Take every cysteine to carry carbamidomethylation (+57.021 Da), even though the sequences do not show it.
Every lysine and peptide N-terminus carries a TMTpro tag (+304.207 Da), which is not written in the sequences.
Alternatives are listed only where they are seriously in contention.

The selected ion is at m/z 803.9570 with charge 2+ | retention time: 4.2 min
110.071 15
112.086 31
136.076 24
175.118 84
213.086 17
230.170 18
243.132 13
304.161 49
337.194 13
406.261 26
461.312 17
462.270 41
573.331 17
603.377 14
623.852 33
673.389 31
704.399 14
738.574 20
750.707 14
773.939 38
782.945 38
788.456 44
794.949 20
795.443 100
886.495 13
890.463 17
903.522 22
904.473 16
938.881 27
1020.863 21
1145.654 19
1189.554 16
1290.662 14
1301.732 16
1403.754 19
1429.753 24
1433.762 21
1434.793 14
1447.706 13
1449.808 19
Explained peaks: 175.118 -> y_1 +R, 462.270 -> y_4 +TVS, 704.399 -> y_6 +LE, 904.473 -> y_8 +AE, 461.312 -> b_1 +R, 903.522 -> b_5, 1145.654 -> b_7 +LE, 573.331 -> b_7^2, 623.852 -> b_8^2 +T, 673.389 -> b_9^2 +V, 886.495 -> b_5-17, 794.949 -> precursor-18^2, 795.443 -> precursor-17^2, 112.086 -> imm. R-17
Sequence: RLEAELETVSR [0.99]
Elemental formula: C62[13C]7H120N18[15N]2O23; Bond coverage: 7 of 10; Protein match: CAP-Gly domain-containing linker protein 2 (CLIP2, Q9UDT6); Residues: 876-886; Organism: Homo sapiens; Residues the ladder does not order: L2-E3, A4-E5, L6-E7

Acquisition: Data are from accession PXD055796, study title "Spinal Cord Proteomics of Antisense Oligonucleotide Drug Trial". Sample species: Homo sapiens. Experimental condition: run type: fraction series; material: spinal cord tissue; extract: high-pH reversed-phase peptide fraction; fraction: 54. The peptides come from proteins digested with trypsin. Fragmentation was carried out by HCD, with Orbitrap Astral as the instrument.